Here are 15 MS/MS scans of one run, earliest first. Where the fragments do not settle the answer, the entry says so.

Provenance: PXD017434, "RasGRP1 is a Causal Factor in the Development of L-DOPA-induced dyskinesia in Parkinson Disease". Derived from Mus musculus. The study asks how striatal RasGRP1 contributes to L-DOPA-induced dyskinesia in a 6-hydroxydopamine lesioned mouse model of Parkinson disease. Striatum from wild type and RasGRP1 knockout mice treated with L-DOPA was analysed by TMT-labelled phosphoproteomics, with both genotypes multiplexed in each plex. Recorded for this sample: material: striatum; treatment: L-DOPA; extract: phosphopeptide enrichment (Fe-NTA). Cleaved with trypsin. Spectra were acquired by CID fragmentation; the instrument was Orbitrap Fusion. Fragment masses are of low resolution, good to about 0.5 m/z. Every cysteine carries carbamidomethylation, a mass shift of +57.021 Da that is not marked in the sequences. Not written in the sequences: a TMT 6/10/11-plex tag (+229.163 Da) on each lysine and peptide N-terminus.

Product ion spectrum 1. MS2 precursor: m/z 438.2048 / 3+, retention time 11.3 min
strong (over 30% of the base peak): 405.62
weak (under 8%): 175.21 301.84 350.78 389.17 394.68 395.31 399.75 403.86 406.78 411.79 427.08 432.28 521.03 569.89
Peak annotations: 394.68 b(5)-H3PO4(2+); 405.62 parent-H3PO4(3+); 427.08 y(3); 432.28 parent-H2O(3+); 521.03 b(7)-H3PO4(2+); 569.89 b(7)(2+)
What it could be:
* FRS(+79.97)ADHDR [0.90]
Measured neutral mass: 1311.593 Da

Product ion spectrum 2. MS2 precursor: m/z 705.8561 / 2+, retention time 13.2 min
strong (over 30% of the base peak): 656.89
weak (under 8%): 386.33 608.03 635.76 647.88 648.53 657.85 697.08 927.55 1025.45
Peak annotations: 386.33 b(1); 656.89 parent-H3PO4(2+); 697.08 parent-H2O(2+); 927.55 y(9)-H3PO4
What it could be:
* RPSNVS(+79.97)QASR [0.20]
* RPS(+79.97)NVSQASR [0.20]
* RPSNVSQAS(+79.97)R [0.20]
The fragments leave the site open.
Measured neutral mass: 1409.698 Da

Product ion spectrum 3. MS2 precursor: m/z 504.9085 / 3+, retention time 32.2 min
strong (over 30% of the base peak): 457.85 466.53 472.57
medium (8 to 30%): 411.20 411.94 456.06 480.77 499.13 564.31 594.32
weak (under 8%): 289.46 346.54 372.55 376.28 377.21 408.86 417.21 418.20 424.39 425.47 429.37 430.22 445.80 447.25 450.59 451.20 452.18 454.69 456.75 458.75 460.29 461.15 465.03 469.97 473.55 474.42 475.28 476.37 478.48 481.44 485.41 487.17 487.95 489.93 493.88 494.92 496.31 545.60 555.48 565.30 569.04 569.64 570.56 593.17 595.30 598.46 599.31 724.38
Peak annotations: 376.28 y(1); 377.21 y(1) isotope; 411.20 y(5)(2+); 424.39 b(2); 425.47 b(2) isotope; 445.80 y(6)-H3PO4(2+); 466.53 b(6)-H2O(2+); 472.57 parent-H3PO4(3+); 475.28 b(6)(2+); 496.31 y(7)-H3PO4(2+); 499.13 parent-H2O(3+); 564.31 y(3); 565.30 y(3) isotope; 594.32 b(4)-H3PO4; 595.30 b(4)-H3PO4 isotope
What it could be:
* GHTS(+79.97)PCGMK [0.95]
Measured neutral mass: 1511.704 Da

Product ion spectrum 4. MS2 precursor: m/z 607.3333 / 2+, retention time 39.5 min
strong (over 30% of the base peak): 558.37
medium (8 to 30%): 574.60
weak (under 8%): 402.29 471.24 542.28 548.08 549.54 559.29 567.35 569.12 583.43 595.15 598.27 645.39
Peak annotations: 471.24 b(3)-H3PO4; 542.28 b(4)-H3PO4; 558.37 parent-H3PO4(2+); 574.60 y(3); 598.27 parent-H2O(2+); 645.39 y(4)
What it could be:
* TAS(+79.97)APTK [0.85]
* T(+79.97)ASAPTK [0.10]
The fragments leave the site open.
Measured neutral mass: 1212.652 Da

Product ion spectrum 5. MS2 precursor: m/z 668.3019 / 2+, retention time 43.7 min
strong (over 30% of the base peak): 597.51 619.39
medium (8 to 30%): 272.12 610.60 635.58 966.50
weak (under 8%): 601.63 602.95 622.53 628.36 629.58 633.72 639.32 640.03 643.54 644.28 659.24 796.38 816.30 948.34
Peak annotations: 272.12 y(2); 619.39 parent-H3PO4(2+); 659.24 parent-H2O(2+); 796.38 b(5); 966.50 b(7)-H3PO4
What it could be:
* YMSGQTS(+79.97)PR [0.80]
* YMSGQT(+79.97)SPR [0.05]
The fragments leave the site open.
Measured neutral mass: 1334.589 Da

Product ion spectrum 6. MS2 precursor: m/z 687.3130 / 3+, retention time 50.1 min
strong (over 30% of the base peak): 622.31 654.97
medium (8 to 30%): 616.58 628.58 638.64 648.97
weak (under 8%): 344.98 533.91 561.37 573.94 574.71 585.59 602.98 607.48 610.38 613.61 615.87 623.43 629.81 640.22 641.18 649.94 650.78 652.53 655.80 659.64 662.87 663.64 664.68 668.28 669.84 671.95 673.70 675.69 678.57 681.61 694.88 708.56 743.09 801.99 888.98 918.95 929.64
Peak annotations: 628.58 b(6)(2+); 654.97 parent-H3PO4(3+)
What it could be:
* KSS(+79.97)TS(+79.97)FDDDAGRR [0.35]
* KSS(+79.97)T(+79.97)SFDDDAGRR [0.20]
* KS(+79.97)STS(+79.97)FDDDAGRR [0.20]
* KS(+79.97)ST(+79.97)SFDDDAGRR [0.10]
The fragments leave the site open.
Measured neutral mass: 2058.917 Da

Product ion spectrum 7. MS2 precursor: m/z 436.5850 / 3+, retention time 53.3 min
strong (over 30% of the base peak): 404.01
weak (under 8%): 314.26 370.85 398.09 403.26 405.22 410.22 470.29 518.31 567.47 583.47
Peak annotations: 314.26 b(4)-H3PO4(2+); 370.85 b(5)-H3PO4(2+); 404.01 parent-H3PO4(3+); 583.47 y(5)
What it could be:
* TRAS(+79.97)LPVVR [0.85]
Measured neutral mass: 1306.733 Da

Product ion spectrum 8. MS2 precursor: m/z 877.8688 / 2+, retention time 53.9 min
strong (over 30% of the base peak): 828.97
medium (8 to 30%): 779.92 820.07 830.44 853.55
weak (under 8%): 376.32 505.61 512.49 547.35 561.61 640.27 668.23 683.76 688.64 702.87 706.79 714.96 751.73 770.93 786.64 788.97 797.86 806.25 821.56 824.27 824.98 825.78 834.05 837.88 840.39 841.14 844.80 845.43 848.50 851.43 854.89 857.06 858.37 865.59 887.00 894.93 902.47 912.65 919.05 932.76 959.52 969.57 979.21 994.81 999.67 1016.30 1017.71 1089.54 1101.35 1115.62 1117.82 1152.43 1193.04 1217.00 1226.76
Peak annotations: 512.49 b(2); 688.64 y(5)-H3PO4; 786.64 y(5); 828.97 parent-H3PO4(2+); 840.39 b(5); 1017.71 y(8)-H3PO4; 1226.76 y(9)-NH3
What it could be:
* S(+79.97)DQAEEGGS(+79.97)EK [0.98]
Measured neutral mass: 1753.723 Da

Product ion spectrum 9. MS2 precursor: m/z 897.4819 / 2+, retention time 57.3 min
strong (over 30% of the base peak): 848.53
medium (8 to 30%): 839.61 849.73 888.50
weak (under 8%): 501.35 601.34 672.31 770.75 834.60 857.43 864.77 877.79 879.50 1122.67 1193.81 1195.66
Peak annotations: 501.35 y(5); 601.34 b(3); 848.53 parent-H3PO4(2+); 888.50 parent-H2O(2+); 1195.66 b(7)-H3PO4
What it could be:
* EIEAPKS(+79.97)PGTAR [0.90]
Measured neutral mass: 1792.949 Da

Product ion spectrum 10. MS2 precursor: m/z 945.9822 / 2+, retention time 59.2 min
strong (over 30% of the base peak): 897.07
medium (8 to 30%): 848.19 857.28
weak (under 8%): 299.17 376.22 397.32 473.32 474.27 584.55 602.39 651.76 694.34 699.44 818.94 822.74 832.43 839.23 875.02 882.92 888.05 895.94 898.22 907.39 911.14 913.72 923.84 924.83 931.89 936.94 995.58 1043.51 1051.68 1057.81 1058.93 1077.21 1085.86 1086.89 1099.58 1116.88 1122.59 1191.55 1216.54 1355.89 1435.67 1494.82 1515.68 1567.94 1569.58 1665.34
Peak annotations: 602.39 y(3); 897.07 parent-H3PO4(2+); 936.94 parent-H2O(2+); 1099.58 y(6)-H3PO4; 1191.55 b(7)-H3PO4
What it could be:
* S(+79.97)PAEAKS(+79.97)PEK [0.99]
Measured neutral mass: 1889.950 Da

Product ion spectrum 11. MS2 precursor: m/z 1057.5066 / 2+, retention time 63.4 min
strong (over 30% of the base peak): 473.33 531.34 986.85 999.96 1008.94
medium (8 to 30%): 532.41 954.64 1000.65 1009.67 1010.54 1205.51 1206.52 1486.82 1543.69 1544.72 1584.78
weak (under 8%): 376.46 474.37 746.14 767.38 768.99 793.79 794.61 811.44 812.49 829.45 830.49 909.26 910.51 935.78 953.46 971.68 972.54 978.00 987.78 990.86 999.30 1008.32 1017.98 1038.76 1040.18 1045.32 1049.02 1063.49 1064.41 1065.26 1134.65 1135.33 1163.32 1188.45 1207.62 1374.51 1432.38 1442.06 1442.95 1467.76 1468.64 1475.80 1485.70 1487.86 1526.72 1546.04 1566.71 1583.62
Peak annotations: 376.46 y(1); 473.33 y(2); 474.37 y(2) isotope; 531.34 b(3); 532.41 b(3) isotope; 811.44 y(6)-H3PO4; 812.49 y(5); 909.26 y(6); 953.46 y(8)-H3PO4; 1008.94 parent-H3PO4(2+); 1045.32 b(9)-H2O; 1063.49 b(9); 1134.65 b(10); 1205.51 b(11); 1206.52 b(11) isotope; 1485.70 y(14)-H3PO4; 1526.72 y(13); 1543.69 b(15)-H3PO4; 1566.71 y(14)-NH3; 1583.62 y(14)
What it could be:
* EGDGSATTDAAPATS(+79.97)PK [0.90]
* EGDGSATTDAAPAT(+79.97)SPK [0.10]
The fragments leave the site open.
Measured neutral mass: 2112.999 Da

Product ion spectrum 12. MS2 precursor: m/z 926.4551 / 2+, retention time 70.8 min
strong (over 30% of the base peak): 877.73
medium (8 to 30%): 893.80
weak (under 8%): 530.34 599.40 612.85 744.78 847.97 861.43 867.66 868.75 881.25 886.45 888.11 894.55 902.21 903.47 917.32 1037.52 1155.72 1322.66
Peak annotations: 530.34 b(3); 599.40 b(4)-H3PO4; 612.85 y(8)-H3PO4(2+); 877.73 parent-H3PO4(2+); 1037.52 b(7); 1155.72 y(7); 1322.66 y(8)
What it could be:
* GQDS(+79.97)PSREFYK [0.85]
Measured neutral mass: 1850.896 Da

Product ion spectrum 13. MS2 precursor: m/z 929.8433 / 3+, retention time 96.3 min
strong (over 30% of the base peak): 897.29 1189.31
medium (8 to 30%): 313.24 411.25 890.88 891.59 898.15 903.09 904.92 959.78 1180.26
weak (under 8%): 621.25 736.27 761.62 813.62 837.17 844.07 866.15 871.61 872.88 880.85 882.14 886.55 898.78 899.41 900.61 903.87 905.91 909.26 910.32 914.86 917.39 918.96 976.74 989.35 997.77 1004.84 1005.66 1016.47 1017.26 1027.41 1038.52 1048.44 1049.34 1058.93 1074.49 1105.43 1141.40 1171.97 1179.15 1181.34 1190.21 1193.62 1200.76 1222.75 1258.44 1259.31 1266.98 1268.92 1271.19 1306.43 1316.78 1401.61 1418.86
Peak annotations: 411.25 b(1); 866.15 b(14)-H3PO4(2+); 897.29 parent-H3PO4(3+); 914.86 b(15)-H3PO4(2+); 959.78 y(7); 1004.84 b(7); 1005.66 b(7) isotope; 1105.43 y(18)(2+); 1180.26 y(20)-H2O(2+); 1189.31 y(20)(2+); 1316.78 y(10)
What it could be:
* T(+79.97)PALSPQRPLTTQQPQSGTLK [0.80]
Measured neutral mass: 2786.508 Da

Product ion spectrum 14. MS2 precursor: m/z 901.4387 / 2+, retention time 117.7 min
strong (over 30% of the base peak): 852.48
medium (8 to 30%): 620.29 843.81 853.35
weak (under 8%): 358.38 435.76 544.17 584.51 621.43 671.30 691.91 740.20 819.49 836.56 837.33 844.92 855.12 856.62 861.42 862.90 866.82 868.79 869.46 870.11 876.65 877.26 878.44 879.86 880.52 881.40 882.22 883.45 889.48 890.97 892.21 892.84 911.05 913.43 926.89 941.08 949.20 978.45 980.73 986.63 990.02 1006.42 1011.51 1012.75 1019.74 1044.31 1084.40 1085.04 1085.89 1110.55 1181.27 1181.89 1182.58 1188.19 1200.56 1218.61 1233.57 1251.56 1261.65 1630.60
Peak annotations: 620.29 y(5); 621.43 y(5) isotope; 836.56 y(7); 852.48 parent-H3PO4(2+); 1084.40 b(8)-H3PO4; 1182.58 b(8); 1233.57 y(11)-H3PO4
What it could be:
* QILSQS(+79.97)TDSLNMR [0.65]
* QILS(+79.97)QSTDSLNMR [0.30]
The fragments leave the site open.
Measured neutral mass: 1800.863 Da

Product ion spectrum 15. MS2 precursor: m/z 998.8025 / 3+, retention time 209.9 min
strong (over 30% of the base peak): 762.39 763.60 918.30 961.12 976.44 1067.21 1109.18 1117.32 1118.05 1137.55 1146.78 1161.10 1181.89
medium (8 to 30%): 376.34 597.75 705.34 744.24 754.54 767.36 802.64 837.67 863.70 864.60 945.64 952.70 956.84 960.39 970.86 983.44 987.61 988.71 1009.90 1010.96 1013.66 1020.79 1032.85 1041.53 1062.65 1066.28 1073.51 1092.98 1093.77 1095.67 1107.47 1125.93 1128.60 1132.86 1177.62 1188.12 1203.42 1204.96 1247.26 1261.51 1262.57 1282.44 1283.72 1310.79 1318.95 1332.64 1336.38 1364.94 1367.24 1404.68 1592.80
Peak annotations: 376.34 y(1); 705.34 y(4); 762.39 y(5); 837.67 b(5); 863.70 y(6); 952.70 b(6); 960.39 b(15)(2+); 976.44 y(7); 1117.32 b(18)(2+); 1146.78 y(9); 1203.42 y(21)-H3PO4(2+); 1261.51 b(22)-H3PO4(2+); 1262.57 b(10)-H3PO4; 1332.64 a(10)
What it could be:
* YVEDTDGSS(+79.97)PEDLMAVLTGAEEK [0.70]
* YVEDTDGS(+79.97)SPEDLMAVLTGAEEK [0.15]
* YVEDT(+79.97)DGSSPEDLMAVLTGAEEK [0.10]
The fragments leave the site open.
Measured neutral mass: 2993.386 Da